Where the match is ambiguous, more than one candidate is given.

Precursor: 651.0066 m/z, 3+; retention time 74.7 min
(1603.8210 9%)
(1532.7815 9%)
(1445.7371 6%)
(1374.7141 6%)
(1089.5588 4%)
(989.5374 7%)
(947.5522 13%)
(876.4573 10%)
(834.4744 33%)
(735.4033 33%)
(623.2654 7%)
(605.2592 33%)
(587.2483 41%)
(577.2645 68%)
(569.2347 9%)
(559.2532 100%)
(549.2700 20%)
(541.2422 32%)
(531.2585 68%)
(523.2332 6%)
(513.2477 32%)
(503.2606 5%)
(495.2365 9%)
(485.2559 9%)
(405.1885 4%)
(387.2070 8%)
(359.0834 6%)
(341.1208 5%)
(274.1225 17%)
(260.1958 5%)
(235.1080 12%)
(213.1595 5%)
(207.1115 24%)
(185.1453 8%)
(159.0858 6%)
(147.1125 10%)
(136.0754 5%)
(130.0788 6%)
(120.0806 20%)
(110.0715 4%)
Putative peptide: SFIASAADQALHQFGFLK
Posterior probability: 0.99
Other contenders: none
PTMs: none | Molecular formula: C91H135N23O25 | Calculated monoisotopic mass: 1949.9999 Da | Intensity explained: 15% | Bonds covered: 7 of 17 | Order not shown by the fragments: S1-F2, A7-F16
Marked peaks: imm(H) at 110.0715, imm(F) at 120.0806, y1 at 147.1125, a2 at 207.1115, b2 at 235.1080, y2 at 260.1958, y12 at 1374.7141, y13 at 1445.7371, y14 at 1532.7815, y15 at 1603.8210

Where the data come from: Digestion protease: trypsin.